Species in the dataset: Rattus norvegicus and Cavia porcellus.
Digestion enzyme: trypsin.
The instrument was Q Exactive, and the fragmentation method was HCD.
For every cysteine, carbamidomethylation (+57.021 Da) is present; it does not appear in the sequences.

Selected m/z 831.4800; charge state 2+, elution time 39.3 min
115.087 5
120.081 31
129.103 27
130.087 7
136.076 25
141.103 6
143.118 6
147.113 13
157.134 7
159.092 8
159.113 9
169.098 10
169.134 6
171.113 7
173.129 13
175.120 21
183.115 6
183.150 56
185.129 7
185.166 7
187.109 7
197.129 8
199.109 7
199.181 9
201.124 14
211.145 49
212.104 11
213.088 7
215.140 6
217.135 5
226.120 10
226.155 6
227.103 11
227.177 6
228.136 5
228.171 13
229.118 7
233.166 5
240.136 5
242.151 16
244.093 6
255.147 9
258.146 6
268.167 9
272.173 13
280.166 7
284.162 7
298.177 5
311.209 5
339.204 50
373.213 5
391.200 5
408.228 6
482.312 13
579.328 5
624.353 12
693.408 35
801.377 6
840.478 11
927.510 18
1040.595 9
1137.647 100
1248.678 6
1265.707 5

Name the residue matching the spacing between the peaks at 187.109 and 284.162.
The distance between the peaks is 97.053, which fits the residue mass of proline (P), 97.053.

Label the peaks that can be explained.
* 175.12 = y1
* 272.17 = y2
* 482.31 = y4
* 693.41 = y6
* 840.48 = y7
* 927.51 = y8
* 1040.60 = y9
* 1137.65 = y10
* 1265.71 = y11
* 187.11 = b2
* 284.16 = b3
* 255.15 = y2-NH3
* 579.33 = y5-NH3
* 1248.68 = y11-NH3
* 624.35 = y11-H2O(2+)
* 169.10 = b2-H2O
* 159.11 = a2
* 280.17 = internal PLS-H2O
* 298.18 = internal PLS
* 339.20 = internal PLQ
* 120.08 = immonium F

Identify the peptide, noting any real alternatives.
1. SVPLQPLSFPNPLPR (confidence 99%)